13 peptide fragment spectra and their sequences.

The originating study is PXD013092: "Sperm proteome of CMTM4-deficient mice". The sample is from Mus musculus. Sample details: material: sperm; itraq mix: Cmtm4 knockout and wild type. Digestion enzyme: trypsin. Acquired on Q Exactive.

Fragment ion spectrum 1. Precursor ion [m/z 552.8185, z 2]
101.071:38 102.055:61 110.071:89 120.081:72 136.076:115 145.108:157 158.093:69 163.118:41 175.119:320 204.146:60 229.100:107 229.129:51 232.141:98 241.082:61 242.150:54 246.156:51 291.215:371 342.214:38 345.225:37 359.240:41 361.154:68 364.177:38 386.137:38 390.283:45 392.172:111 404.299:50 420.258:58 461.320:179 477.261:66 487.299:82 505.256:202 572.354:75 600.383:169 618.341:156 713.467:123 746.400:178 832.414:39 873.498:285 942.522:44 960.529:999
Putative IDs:
1) (+144.10)-SC(+57.02)LLQLAR (confident, 99%)
Monoisotopic mass: 1103.6243 Da | Precursor mass error: -1.7 ppm | From protein: Lamin tail domain-containing protein 2 (Lmntd2, Q0VET5) | Residues: 171-178 | Observed mass: 1103.622 Da
Fragment matches:
y1+ 175.12
y2+ 246.16
y3+ 359.24
y4+ 487.30
y5+ 600.38
y6+ 713.47
y7+ 873.50
b1+ 232.14
b2+ 392.17
b3+ 505.26
b4+ 618.34
b5+ 746.40
y1-NH3+ 158.09
y2-NH3+ 229.13
y3-NH3+ 342.21
a1+ 204.15
a2+ 364.18
a3+ 477.26
int LQ 242.15
immonium Q 101.07
cleaved tag 145.11

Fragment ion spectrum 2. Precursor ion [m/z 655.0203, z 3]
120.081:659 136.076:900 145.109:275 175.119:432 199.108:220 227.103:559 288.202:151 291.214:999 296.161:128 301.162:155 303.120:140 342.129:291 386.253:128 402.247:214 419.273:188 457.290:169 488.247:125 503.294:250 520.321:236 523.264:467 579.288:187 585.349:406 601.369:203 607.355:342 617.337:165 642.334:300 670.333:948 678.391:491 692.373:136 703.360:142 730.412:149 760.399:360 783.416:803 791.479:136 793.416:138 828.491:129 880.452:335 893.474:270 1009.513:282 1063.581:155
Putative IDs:
1) (+144.10)-TYNFLPEYLASTQK(+144.10) (confident, 99%)
Monoisotopic mass: 1962.0342 Da | Precursor mass error: +2.5 ppm | From protein: Leukocyte elastase inhibitor A (Serpinb1a, Q9D154) | Residues: 97-110 | Observed mass: 1962.039 Da
Fragment matches:
y1+ 291.21
y2+ 419.27
y3+ 520.32
y4+ 607.36
y5+ 678.39
y6+ 791.48
b3+ 523.26
b4+ 670.33
b5+ 783.42
b7+ 1009.51
y2-NH3+ 402.25
y3-NH3+ 503.29
a4+ 642.33
int PE-CO 199.11
int PE 227.10
immonium F 120.08
immonium Y 136.08
cleaved tag 145.11

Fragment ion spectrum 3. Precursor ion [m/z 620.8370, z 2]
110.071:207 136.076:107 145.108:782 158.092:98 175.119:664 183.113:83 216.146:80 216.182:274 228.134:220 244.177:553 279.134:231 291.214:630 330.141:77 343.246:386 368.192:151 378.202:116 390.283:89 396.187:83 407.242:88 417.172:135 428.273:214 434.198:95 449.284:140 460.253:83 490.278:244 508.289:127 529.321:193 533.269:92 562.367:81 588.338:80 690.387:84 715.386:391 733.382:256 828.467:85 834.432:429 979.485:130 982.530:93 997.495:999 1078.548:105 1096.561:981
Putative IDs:
1) (+144.10)-VYTLSVSGDR (confident, 99%)
Monoisotopic mass: 1239.6581 Da | Precursor mass error: +1.1 ppm | From protein: Mitotic checkpoint protein BUB3 (Bub3, Q9WVA3) | Residues: 140-149 | Observed mass: 1239.659 Da
Fragment matches:
y1+ 175.12
y4+ 434.20
y5+ 533.27
y7+ 733.38
y8+ 834.43
y9+ 997.50
b1+ 244.18
b2+ 407.24
b3+ 508.29
y1-NH3+ 158.09
y3-NH3+ 330.14
y4-NH3+ 417.17
y9-H2O+ 979.49
b3-H2O+ 490.28
b5-H2O+ 690.39
a1+ 216.18
int YTL 378.20
immonium Y 136.08
cleaved tag 145.11

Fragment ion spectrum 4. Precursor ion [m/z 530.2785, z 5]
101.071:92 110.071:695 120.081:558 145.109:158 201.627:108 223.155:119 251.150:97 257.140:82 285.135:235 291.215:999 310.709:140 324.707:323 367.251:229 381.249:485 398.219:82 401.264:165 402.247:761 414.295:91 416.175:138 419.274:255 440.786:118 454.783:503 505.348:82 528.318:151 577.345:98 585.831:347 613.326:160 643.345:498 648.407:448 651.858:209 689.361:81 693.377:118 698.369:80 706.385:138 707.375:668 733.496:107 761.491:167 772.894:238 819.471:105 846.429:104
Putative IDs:
1) (+144.10)-IRPHIFFDDQMFHIESAQK(+144.10) (confident, 99%)
Monoisotopic mass: 2646.3620 Da | Precursor mass error: -2.2 ppm | From protein: Cytosolic 5'-nucleotidase 1B (Nt5c1b, Q91YE9) | Residues: 538-556 | Observed mass: 2646.356 Da
Fragment matches:
y1+ 291.22
y2+ 419.27
y4+ 577.35
y5+ 706.39
y6+ 819.47
b2+ 414.30
b4+ 648.41
b4++ 324.71
b5+ 761.49
b5++ 381.25
b6++ 454.78
b7++ 528.32
b8++ 585.83
b9++ 643.35
b10++ 707.38
b11++ 772.89
b12++ 846.43
y2-H2O+ 401.26
y2-NH3+ 402.25
y2-NH3++ 201.63
y5-NH3+ 689.36
b10-H2O++ 698.37
a5+ 733.50
int HI-CO 223.16
int HI 251.15
int FH-CO 257.14
int FH 285.14
int HIF 398.22
int MFH 416.18
immonium Q 101.07
immonium H 110.07
immonium F 120.08
cleaved tag 145.11

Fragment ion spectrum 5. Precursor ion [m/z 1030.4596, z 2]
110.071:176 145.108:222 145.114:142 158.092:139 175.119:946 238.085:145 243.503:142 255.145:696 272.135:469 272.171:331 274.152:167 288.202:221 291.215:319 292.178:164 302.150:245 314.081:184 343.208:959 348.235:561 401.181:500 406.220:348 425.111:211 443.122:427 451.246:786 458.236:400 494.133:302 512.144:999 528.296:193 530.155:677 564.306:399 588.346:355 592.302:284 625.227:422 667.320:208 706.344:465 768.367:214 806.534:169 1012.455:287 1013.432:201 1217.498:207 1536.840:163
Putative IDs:
1) (+144.10)-FNWNHC(+57.02)GTMTSEC(+57.02)K(+144.10) (confident, 99%)
Monoisotopic mass: 2058.8954 Da | Precursor mass error: +4.5 ppm | From protein: Folate receptor alpha (Folr1, P35846) | Residues: 82-95 | Observed mass: 2058.905 Da
Fragment matches:
y1+ 291.22
y2+ 451.25
y4+ 667.32
y5+ 768.37
y9+ 1217.50
b1+ 292.18
b2+ 406.22
b3+ 592.30
b4+ 706.34
a3+ 564.31
immonium H 110.07
cleaved tag 145.11

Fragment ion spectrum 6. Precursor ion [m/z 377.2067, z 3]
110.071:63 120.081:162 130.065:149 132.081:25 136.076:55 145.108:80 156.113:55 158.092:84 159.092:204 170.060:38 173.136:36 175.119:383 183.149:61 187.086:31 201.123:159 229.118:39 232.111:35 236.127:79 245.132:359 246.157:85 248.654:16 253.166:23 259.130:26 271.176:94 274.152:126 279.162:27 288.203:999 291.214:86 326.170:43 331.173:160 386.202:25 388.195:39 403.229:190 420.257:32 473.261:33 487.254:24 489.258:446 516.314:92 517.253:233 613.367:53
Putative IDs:
1) (+144.10)-EGWPLDIR (confident, 99%)
Monoisotopic mass: 1128.6049 Da | Precursor mass error: -5.9 ppm | From protein: Aconitate hydratase, mitochondrial (Aco2, Q99KI0) | Residues: 371-378 | Observed mass: 1128.598 Da
Fragment matches:
y1+ 175.12
y2+ 288.20
y3+ 403.23
y4+ 516.31
y5+ 613.37
b1+ 274.15
b2+ 331.17
b3+ 517.25
y1-NH3+ 158.09
y2-NH3+ 271.18
y3-NH3+ 386.20
a1+ 246.16
a3+ 489.26
int LD-CO 201.12
int LD 229.12
int PLD 326.17
immonium W 159.09
cleaved tag 145.11

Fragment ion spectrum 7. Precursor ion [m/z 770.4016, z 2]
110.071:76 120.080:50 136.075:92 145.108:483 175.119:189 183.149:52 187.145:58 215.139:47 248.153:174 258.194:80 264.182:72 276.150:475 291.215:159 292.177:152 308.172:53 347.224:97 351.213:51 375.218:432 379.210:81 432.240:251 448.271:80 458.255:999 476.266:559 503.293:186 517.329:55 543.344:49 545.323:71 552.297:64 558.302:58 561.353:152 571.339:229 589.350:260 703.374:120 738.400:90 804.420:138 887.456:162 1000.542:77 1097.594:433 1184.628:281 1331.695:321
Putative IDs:
1) (+144.10)-FSPLM(+15.99)TAEGLGTR (confident, 99%)
Monoisotopic mass: 1538.7885 Da | Precursor mass error: +0.1 ppm | From protein: Pyridoxal-dependent decarboxylase domain-containing protein 1 (Pdxdc1, Q99K01) | Residues: 459-471 | Observed mass: 1538.789 Da
Fragment matches:
y1+ 175.12
y5+ 503.29
y7+ 703.37
y8+ 804.42
b1+ 292.18
b2+ 379.21
b3+ 476.27
b4+ 589.35
y9-CH4SO+ 887.46
y10-CH4SO+ 1000.54
y11-CH4SO+ 1097.59
y12-CH4SO+ 1184.63
b3-H2O+ 458.26
b4-H2O+ 571.34
a1+ 264.18
a2+ 351.21
a3+ 448.27
a4+ 561.35
precursor-CH4SO++ 738.40
immonium F 120.08
cleaved tag 145.11

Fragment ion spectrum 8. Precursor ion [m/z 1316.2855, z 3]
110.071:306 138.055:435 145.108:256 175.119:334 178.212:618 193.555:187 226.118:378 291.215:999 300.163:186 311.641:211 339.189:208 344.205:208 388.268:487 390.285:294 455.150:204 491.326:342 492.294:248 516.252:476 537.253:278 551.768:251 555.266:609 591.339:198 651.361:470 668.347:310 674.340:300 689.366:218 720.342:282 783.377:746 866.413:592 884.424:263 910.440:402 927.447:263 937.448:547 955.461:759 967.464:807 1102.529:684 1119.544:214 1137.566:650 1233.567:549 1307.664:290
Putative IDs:
1) (+144.10)-GHSELDTAFMYC(+57.02)DGQSENILGGLGLGLGSGDC(+57.02)TVK(+144.10) (fairly confident, 90%)
Monoisotopic mass: 3945.8427 Da | Precursor mass error: -2.0 ppm | From protein: Aflatoxin B1 aldehyde reductase member 2 (Akr7a2, Q8CG76) | Residues: 75-109 | Observed mass: 3945.835 Da
Fragment matches:
y1+ 291.22
y2+ 390.29
y3+ 491.33
y4+ 651.36
y7+ 910.44
y8+ 967.46
y10+ 1137.57
y12+ 1307.66
b2+ 339.19
b4+ 555.27
b5+ 668.35
b6+ 783.38
b7+ 884.42
b8+ 955.46
b9+ 1102.53
b9++ 551.77
b10+ 1233.57
b4-H2O+ 537.25
b7-H2O+ 866.41
b8-H2O+ 937.45
immonium H 110.07
cleaved tag 145.11

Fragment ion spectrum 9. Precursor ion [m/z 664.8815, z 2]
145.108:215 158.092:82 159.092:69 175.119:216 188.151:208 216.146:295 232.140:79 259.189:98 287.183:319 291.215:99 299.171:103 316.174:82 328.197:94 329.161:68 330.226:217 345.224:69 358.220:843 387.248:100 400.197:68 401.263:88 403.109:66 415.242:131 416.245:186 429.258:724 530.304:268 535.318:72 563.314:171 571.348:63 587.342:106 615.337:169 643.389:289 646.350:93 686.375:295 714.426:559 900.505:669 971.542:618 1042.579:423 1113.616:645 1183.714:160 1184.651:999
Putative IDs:
1) (+144.10)-AAAAWALGQLGR (confident, 99%)
Monoisotopic mass: 1327.7483 Da | Precursor mass error: +0.1 ppm | From protein: Sperm-associated antigen 6 (Spag6, Q9JLI7) | Residues: 354-365 | Observed mass: 1327.748 Da
Fragment matches:
y1+ 175.12
y2+ 232.14
y3+ 345.22
y5+ 530.30
y6+ 643.39
y7+ 714.43
y8+ 900.51
y9+ 971.54
y10+ 1042.58
y11+ 1113.62
b1+ 216.15
b2+ 287.18
b3+ 358.22
b4+ 429.26
b5+ 615.34
b6+ 686.38
y1-NH3+ 158.09
y3-NH3+ 328.20
a1+ 188.15
a2+ 259.19
a3+ 330.23
a4+ 401.26
a5+ 587.34
int LGQ 299.17
int AAW 329.16
int AAAW 400.20
immonium W 159.09
cleaved tag 145.11

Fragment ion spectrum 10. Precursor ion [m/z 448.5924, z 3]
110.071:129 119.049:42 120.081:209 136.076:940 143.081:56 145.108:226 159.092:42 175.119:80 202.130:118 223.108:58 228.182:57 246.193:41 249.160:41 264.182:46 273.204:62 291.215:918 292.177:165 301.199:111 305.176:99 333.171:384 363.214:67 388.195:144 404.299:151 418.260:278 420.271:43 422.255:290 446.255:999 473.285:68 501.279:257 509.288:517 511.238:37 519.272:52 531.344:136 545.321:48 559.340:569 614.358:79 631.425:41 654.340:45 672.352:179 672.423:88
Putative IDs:
1) (+144.10)-GMLLLYSMK(+144.10) (confident, 99%)
Monoisotopic mass: 1342.7596 Da | Precursor mass error: -3.2 ppm | From protein: Dynein axonemal intermediate chain 1 (Dnai1, Q8C0M8) | Residues: 364-372 | Observed mass: 1342.755 Da
Fragment matches:
y1+ 291.22
y2+ 422.26
y3+ 509.29
y4+ 672.35
b1+ 202.13
b2+ 333.17
b3+ 446.26
b4+ 559.34
b5+ 672.42
y1-H2O+ 273.20
y4-H2O+ 654.34
a2+ 305.18
a3+ 418.26
a4+ 531.34
immonium Y 136.08
cleaved tag 145.11

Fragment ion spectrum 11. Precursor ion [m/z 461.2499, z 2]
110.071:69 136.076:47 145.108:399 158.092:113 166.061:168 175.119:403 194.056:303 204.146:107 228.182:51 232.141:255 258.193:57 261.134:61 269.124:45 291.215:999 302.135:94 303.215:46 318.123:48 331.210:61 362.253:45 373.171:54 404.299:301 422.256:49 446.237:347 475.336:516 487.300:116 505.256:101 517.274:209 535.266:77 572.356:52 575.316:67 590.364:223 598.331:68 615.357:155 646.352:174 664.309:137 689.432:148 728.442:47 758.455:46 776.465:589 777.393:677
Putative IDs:
1) (+144.10)-MATGLER (fairly confident, 90%)
Monoisotopic mass: 920.4871 Da | Precursor mass error: -2.0 ppm | From protein: Heterogeneous nuclear ribonucleoprotein M (Hnrnpm, Q9D0E1) | Residues: 550-556 | Observed mass: 920.485 Da
Fragment matches:
y1+ 175.12
y5+ 575.32
y6+ 646.35
b4+ 505.26
y1-NH3+ 158.09
cleaved tag 145.11

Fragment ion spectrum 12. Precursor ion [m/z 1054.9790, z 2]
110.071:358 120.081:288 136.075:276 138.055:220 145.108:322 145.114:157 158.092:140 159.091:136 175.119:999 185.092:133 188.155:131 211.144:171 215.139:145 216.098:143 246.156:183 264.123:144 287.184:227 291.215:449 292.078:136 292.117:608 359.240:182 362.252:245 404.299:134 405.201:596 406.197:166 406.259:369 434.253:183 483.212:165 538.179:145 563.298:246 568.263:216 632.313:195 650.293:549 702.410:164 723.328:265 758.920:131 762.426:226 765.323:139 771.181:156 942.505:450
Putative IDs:
1) (+144.10)-AAFEC(+57.02)MYTLLDSC(+57.02)LDR (fairly confident, 90%)
Monoisotopic mass: 2107.9499 Da | Precursor mass error: -3.0 ppm | From protein: Cullin-associated NEDD8-dissociated protein 1 (Cand1, Q6ZQ38) | Residues: 1084-1099 | Observed mass: 2107.943 Da
Fragment matches:
y1+ 175.12
y5+ 650.29
y6+ 765.32
b2+ 287.18
b3+ 434.25
b4+ 563.30
b5+ 723.33
y1-NH3+ 158.09
a1+ 188.16
a3+ 406.26
immonium F 120.08
immonium Y 136.08
cleaved tag 145.11

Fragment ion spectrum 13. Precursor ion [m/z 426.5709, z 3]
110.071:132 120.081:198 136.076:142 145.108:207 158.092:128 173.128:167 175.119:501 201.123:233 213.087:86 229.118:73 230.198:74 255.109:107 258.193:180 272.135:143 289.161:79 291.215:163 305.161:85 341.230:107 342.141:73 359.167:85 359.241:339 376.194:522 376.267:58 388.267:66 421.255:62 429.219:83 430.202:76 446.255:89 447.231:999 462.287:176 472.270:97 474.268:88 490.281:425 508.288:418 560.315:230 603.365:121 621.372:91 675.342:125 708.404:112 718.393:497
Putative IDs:
1) (+144.10)-LTMLDIASNR (confident, 99%)
Monoisotopic mass: 1276.6931 Da | Precursor mass error: -1.7 ppm | From protein: Protein phosphatase 1 regulatory subunit 7 (Ppp1r7, Q3UM45) | Residues: 277-286 | Observed mass: 1276.691 Da
Fragment matches:
y1+ 175.12
y2+ 289.16
y3+ 376.19
y4+ 447.23
y5+ 560.32
y6+ 675.34
b1+ 258.19
b2+ 359.24
b3+ 490.28
b4+ 603.37
b5+ 718.39
y1-NH3+ 158.09
y2-NH3+ 272.14
y3-NH3+ 359.17
y4-H2O+ 429.22
y4-NH3+ 430.20
b2-H2O+ 341.23
b3-H2O+ 472.27
a1+ 230.20
a3+ 462.29
int LD-CO 201.12
int LD 229.12
cleaved tag 145.11